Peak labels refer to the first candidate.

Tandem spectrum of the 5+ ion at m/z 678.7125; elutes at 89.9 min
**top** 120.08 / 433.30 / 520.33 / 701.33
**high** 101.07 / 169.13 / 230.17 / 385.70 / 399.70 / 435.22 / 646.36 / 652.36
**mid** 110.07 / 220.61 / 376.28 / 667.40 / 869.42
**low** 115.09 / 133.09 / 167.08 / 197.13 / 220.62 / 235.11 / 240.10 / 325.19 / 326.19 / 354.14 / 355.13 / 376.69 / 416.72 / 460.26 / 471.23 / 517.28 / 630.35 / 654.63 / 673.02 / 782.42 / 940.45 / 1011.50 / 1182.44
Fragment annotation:
101.07,imm(Q)
110.07,imm(H)
120.08,imm(F)
169.13,internal PV-28
197.13,internal PV
230.17,whole tag
235.11,internal FS
325.19,internal PVQ
376.28,y1
433.30,y2
460.26,b2
517.28,b3
520.33,y3
667.40,y4
701.33,b5-98
782.42,y5
869.42,b7-98
940.45,b8-98
1011.50,b9-98
Top candidate: [+229.1629]-TEGDS[+79.9663]PAAALS[+79.9663]PQM[+15.9949]HQEPVQQDFSGK[+229.1629]
ID confidence: 90%
Other candidates: none
PTMs: a TMT 6/10/11-plex tag on the N-terminus, phosphorylation on S5, phosphorylation on S11, oxidation on M14 and a TMT 6/10/11-plex tag on K26
Monoisotopic mass: 3388.5090 Da
Bonds covered: 7 of 25
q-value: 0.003
Source protein: Ankyrin-2 (Ank2, Q8C8R3)
Residues: 3682-3707
Species: Mus musculus
Stretches of unproven order: T1-E2, D4-Q21

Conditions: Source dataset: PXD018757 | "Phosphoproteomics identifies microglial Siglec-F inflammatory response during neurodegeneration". Organism(s): Mus musculus. Experimental condition: method: TMT labelled, phosphopeptide enrichment, LC-MS/MS. Enzymatic digestion was performed using trypsin. Ions fragmented via HCD.